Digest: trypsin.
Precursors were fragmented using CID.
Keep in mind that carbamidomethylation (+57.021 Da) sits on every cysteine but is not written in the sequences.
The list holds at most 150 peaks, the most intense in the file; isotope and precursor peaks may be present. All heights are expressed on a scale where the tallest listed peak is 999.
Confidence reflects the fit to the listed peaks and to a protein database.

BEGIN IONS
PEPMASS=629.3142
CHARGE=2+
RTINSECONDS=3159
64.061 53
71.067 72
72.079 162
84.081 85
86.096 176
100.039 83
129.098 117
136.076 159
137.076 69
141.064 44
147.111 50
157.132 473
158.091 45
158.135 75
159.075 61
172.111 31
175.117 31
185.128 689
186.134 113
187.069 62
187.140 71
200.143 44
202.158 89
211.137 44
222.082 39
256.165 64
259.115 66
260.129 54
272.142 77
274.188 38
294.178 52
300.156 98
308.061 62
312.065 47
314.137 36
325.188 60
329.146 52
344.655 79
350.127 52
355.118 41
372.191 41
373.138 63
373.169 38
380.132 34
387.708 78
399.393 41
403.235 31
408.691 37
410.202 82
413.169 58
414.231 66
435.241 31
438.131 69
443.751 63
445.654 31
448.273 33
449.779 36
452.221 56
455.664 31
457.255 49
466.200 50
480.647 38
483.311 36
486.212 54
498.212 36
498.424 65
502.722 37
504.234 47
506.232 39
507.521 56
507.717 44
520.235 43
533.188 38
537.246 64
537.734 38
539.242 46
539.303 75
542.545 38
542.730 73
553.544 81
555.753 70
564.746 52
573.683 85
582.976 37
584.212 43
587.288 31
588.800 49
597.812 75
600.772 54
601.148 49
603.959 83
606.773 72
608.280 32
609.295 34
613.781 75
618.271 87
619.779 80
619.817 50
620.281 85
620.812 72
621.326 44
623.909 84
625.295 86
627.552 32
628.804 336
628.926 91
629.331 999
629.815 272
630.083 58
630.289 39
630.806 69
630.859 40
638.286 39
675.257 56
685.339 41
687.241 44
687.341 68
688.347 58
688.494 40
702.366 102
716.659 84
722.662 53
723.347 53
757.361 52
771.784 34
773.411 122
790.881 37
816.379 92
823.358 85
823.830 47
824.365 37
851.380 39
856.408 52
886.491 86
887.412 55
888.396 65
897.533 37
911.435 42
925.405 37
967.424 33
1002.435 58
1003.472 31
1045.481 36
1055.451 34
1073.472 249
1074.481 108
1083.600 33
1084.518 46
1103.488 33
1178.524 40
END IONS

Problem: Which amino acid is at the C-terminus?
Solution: Lysine, K.

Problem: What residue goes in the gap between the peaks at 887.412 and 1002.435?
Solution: Taking the difference yields 115.023, in agreement with aspartate (D), residue mass 115.027.

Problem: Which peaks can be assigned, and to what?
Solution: 147.111 = y1 +K; 294.178 = y2 +F; 687.341 = y5 +TEY; 816.379 = y6 +E; 408.691 = y6++; 887.412 = y7 +A; 1002.435 = y8 +D; 1073.472 = y9 +A; 537.246 = y9++; 185.128 = b2 +AL; 256.165 = b3 +A; 1055.451 = y9-H2O; 157.132 = a2; 300.156 = internal LAD; 84.081 = imm. K-NH3; 86.096 = imm. L/I; 136.076 = imm. Y; 158.135 = a2 isotope; 688.347 = y5 isotope; 1074.481 = y9 isotope

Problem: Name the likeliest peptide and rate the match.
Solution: ALADAETEYFK (confidence 90%)

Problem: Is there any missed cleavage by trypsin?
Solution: There are none.

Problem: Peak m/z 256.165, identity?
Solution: The ion at m/z 256.165 is b3, corresponding to the first 3 residues (ALA), charge 1+.